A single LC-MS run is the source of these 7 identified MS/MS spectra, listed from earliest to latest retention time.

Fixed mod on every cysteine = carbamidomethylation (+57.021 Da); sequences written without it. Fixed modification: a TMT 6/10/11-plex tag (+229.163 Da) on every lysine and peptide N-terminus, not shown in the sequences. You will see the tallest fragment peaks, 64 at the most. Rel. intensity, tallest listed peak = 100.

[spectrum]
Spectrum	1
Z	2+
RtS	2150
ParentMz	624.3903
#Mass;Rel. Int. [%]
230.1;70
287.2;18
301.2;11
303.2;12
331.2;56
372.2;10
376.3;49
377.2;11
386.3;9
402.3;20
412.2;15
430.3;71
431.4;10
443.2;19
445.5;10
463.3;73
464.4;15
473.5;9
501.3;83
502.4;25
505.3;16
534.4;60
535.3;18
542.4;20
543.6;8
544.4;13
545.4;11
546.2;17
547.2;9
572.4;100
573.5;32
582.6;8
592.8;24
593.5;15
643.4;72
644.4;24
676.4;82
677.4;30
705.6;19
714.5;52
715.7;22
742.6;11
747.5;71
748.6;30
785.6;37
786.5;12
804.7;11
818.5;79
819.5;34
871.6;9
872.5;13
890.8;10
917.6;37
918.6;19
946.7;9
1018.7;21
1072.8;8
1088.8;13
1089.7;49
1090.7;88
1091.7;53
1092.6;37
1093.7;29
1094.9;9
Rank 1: TVAAAAASK (almost certain, 99%)
PTMs: only the fixed ones
Error: +0.8 ppm
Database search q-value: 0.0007
Protein: Sec1 family domain-containing protein 1 (PECAL_4P27680, A0A8J2SXQ4)
Residues: 488-496
Organism: Pelagomonas calceolata
Order not shown by the fragments: none
Labelled peaks:
572.4  b4
501.3  b3
676.4  y5
818.5  y7
463.3  y2
643.4  b5
747.5  y6
430.3  b2
534.4  y3
331.2  b1
714.5  b6
376.3  y1
917.6  y8
785.6  b7
819.5  y7 13C
573.5  b4 13C
748.6  y6 13C
677.4  y5 13C
502.4  b3 13C
644.4  b5 13C
715.7  b6 13C
402.3  a2
918.6  y8 13C
535.3  y3 13C
464.4  y2 13C
412.2  b2-H2O
544.4  a4
872.5  b8
786.5  b7 13C
303.2  a1 or y4++
377.2  y1 13C
431.4  b2 13C

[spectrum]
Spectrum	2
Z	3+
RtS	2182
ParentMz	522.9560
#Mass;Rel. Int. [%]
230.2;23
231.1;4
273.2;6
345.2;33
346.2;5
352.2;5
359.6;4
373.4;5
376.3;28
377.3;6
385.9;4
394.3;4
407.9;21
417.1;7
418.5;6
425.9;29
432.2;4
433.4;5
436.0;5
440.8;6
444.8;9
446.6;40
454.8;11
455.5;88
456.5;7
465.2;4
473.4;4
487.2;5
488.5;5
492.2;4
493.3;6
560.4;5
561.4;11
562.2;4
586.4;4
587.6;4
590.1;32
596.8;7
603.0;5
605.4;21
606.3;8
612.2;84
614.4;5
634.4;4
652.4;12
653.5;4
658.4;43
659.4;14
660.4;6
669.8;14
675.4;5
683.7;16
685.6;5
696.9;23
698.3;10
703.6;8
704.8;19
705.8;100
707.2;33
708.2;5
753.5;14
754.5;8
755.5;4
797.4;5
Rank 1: DTPDRTEFK (almost certain, 98%)
PTMs: only the fixed ones
Error: +0.4 ppm
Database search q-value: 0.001
Order not shown by the fragments: P3-D4, E7-F8
Labelled peaks:
455.5  y5++
612.2  y8++
658.4  b4
345.2  b1
376.3  y1
407.9  b5++
659.4  b4 13C
753.5  y4
652.4  y3
561.4  y7++
754.5  y4 13C
634.4  y3-H2O
653.5  y3 13C

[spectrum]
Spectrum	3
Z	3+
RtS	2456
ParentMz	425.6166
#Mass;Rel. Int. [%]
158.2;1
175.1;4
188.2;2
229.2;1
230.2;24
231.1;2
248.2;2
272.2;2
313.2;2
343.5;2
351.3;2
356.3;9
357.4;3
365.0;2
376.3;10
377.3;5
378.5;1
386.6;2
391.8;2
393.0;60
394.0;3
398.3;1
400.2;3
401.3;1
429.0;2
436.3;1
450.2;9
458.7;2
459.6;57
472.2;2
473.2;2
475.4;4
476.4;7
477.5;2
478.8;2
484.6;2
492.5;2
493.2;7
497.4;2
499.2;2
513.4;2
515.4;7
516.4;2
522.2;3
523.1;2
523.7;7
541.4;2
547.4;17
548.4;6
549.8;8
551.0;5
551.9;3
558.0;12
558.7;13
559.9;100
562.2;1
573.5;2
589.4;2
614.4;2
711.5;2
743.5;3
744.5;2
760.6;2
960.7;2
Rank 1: FVAPVRK (highly likely, 90%)
PTMs: only the fixed ones
Error: +0.3 ppm
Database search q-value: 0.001
Protein: anthranilate phosphoribosyltransferase (PCAL00307_LOCUS19287, A0A7S4ECN4)
Residues: 202-208
Organism: Pelagomonas calceolata
Order not shown by the fragments: P4-V5
Labelled peaks:
547.4  b3
376.3  y1
450.2  b6++ or y6++
515.4  y2-NH3
476.4  b2
548.4  b3 13C
377.3  b1
400.2  y5++
743.5  b5
711.5  y4-NH3
516.4  y2-NH3 13C
614.4  y3-NH3
477.5  b2 13C
378.5  b1 13C

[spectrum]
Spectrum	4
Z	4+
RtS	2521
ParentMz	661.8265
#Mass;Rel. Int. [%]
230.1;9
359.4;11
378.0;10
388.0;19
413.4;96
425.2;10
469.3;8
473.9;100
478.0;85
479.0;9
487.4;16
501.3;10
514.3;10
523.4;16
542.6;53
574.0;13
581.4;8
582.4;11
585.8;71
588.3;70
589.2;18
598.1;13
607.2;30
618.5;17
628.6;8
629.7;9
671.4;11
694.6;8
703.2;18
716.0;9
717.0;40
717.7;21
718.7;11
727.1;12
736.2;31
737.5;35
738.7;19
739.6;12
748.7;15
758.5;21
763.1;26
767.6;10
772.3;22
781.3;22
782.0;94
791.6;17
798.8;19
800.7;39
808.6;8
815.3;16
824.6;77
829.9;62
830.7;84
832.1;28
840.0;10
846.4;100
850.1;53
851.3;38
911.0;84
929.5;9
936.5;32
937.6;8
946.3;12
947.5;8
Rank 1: EAGMRGDVEEEEEEAPRVVQR (almost certain, 99%)
PTMs: only the fixed ones
Error: +0.3 ppm
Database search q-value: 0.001
Order not shown by the fragments: A2-G3, M4-R5, G6-D7, P16-R17, V18-R21
Labelled peaks:
473.9  b7++
413.4  y7++
478.0  y8++
850.1  y14++
542.6  y9++
717.0  b11++
800.7  y13++
736.2  y12++
607.2  y10++
781.3  b12++
388.0  b5++
618.5  b4 or y16-H2O+++
487.4  b3
523.4  b8++
946.3  b15++ or b7
359.4  b1
671.4  y11++
501.3  y4
378.0  y6++
929.5  b7-NH3
469.3  b3-H2O

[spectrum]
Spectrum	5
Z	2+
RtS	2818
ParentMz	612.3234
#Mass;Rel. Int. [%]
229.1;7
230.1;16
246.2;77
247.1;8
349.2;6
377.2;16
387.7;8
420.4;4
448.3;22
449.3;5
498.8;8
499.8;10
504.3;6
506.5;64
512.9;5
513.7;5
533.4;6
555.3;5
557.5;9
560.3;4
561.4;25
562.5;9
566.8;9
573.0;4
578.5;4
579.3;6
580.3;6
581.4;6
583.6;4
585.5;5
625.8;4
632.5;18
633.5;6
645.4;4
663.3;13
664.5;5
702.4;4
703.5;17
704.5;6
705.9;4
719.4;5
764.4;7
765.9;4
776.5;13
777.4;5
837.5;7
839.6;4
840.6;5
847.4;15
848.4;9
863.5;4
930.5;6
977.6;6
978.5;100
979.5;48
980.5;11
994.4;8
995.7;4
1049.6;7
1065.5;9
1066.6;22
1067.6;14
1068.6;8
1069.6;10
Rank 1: FAIAACDAR (almost certain, 99%)
PTMs: only the fixed ones
Error: -0.7 ppm
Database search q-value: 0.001
Protein: Vta1/callose synthase N-terminal domain-containing protein (PCAL00307_LOCUS5143, A0A6S8SAB8)
Residues: 254-262
Organism: Pelagomonas calceolata
Order not shown by the fragments: none
Labelled peaks:
978.5  b7
246.2  y2
979.5  b7 13C
561.4  b3
448.3  b2
632.5  b4
703.5  b5
377.2  b1
847.4  y8
663.3  y6
776.5  y7
562.5  b3 13C
848.4  y8 13C
229.1  y2-NH3
1049.6  b8
704.5  b5 13C
633.5  b4 13C
533.4  a3
349.2  a1
664.5  y6 13C
777.4  y7 13C
449.3  b2 13C
863.5  b6
420.4  a2

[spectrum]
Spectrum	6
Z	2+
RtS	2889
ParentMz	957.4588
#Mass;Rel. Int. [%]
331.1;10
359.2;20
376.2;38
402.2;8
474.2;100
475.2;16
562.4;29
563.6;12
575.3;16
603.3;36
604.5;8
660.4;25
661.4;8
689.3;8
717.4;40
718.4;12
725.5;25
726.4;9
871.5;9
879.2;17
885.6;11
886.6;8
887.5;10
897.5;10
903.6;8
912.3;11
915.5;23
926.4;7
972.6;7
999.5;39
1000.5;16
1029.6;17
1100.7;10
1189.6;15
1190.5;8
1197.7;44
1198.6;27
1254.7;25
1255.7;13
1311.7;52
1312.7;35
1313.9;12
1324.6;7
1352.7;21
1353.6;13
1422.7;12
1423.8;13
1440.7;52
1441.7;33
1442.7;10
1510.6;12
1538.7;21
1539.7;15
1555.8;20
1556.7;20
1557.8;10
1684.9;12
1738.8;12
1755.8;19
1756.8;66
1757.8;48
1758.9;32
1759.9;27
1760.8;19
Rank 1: EDEGGPTGGCYWK (almost certain, 99%)
PTMs: only the fixed ones
Error: -0.0 ppm
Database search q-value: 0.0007
Protein: Uncharacterized protein (PECAL_4P01680, A0A8J2STX4)
Residues: 336-348
Organism: Pelagomonas calceolata
Order not shown by the fragments: P6-T7
Labelled peaks:
474.2  b2
1440.7  y11
1311.7  y10
1197.7  y8
717.4  b5
999.5  y6
376.2  y1
603.3  b3
1312.7  y10 13C
1441.7  y11 13C
562.4  y2
1198.6  y8 13C
660.4  b4
725.5  y3
1254.7  y9
915.5  b7
1538.7  b12
1352.7  b11
1556.7  y12 13C
359.2  b1
1555.8  y12
1029.6  b9
1000.5  y6 13C
475.2  b2 13C
575.3  a3
1189.6  b10
1539.7  b12 13C
1353.6  b11 13C
1255.7  y9 13C
1422.7  y11-H2O
718.4  b5 13C
885.6  y4
897.5  b7-H2O
331.1  a1
726.4  y3 13C
1190.5  b10 13C
604.5  b3 13C
689.3  a5
661.4  b4 13C
1324.6  a11
972.6  b8

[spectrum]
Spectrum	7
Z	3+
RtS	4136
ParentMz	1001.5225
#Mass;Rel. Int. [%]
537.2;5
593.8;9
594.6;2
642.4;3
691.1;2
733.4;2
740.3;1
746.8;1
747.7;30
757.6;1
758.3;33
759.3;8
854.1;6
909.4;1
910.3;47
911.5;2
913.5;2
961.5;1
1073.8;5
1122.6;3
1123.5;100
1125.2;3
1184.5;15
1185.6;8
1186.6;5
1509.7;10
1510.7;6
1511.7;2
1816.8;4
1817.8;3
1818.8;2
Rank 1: EKELDLPPLPDIPDDVPPDTDDV (highly likely, 90%)
PTMs: only the fixed ones
Error: +1.0 ppm
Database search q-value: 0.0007
Protein: Uncharacterized protein (PECAL_3P14800, A0A8J2X2D8)
Residues: 209-231
Organism: Pelagomonas calceolata
Order not shown by the fragments: E1-D5, P8-L9, P10-I12, P13-V16, P17-V23
Labelled peaks:
1123.5  b16++
910.3  b12++
758.3  y7
747.7  b9++
1184.5  y11
1509.7  y14
593.8  b6++
759.3  y7 13C
1185.6  y11 13C
1510.7  y14 13C
537.2  b5++
1816.8  y17
1817.8  y17 13C
642.4  b7++

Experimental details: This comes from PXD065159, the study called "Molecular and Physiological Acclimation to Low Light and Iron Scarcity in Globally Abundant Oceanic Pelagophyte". The sample was obtained from Pelagomonas calceolata. Conditions of this sample: strain: CCMP1756; material: cells; medium: Aquil synthetic seawater; mixed conditions: iron replete, deplete and resupply at high and low light, day and night, plus pooled reference; fraction: 3. Digestion protease: trypsin. Instrument = LTQ Orbitrap Velos; fragmentation = CID. Low-resolution MS/MS; allow 0.5 m/z on fragment masses.